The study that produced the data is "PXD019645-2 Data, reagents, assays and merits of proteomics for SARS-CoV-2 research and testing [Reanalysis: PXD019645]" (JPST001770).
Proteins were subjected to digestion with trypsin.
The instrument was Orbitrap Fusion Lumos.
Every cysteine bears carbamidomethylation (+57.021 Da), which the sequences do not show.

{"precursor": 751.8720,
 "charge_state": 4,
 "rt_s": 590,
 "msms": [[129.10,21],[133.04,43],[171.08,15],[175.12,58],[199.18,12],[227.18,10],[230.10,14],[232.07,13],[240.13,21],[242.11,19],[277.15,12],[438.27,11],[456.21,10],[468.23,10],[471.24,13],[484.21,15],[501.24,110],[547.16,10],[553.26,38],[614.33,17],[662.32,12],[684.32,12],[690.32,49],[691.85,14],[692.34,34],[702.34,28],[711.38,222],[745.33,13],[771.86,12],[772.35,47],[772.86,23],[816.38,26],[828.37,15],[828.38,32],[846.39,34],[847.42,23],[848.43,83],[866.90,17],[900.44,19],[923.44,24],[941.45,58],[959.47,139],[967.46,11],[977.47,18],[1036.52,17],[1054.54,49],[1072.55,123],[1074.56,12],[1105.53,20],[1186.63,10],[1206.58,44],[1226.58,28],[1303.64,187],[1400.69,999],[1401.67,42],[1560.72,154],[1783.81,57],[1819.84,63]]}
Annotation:
* 175.12 = y1 +R
* 501.24 = y4 +PND
* 614.33 = y5 +L
* 711.38 = y6 +P
* 848.43 = y7 +H
* 977.47 = y8 +E
* 1105.53 = y9 +Q
* 1206.58 = y10 +T
* 1303.64 = y11 +P
* 1400.69 = y12 +P
* 1560.72 = y13 +C
* 816.38 = y14(2+) +A
* 866.90 = y15(2+) +T
* 1819.84 = y16 +S
* 662.32 = y23(4+)
* 745.33 = b6
* 846.39 = b7 +T
* 959.47 = b8 +L
* 1072.55 = b9 +L
* 484.21 = y4-NH3
* 691.85 = y12-H2O(2+)
* 692.34 = y12-NH3(2+)
* 771.86 = y13-H2O(2+)
* 772.35 = y13-NH3(2+)
* 240.13 = b2-H2O
* 828.37 = b7-H2O
* 941.45 = b8-H2O
* 471.24 = b8-H2O(2+)
* 1054.54 = b9-H2O
* 199.18 = int. LL-CO
* 227.18 = int. LL
* 232.07 = int. AC
* 456.21 = int. PTQE
* 553.26 = int. PPTQE
* 690.32 = int. PPTQEH
* 133.04 = imm. C(cam)
Peptide candidates:
  EKTEQETLLLSTACPPTQEHPLPNDR (confidence 0.99)
Formula: C127H206N36O46S
Monoisotopic mass: 3003.4608 Da
Error: -0.6 ppm
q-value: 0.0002
Precursor neutral mass: 3003.459 Da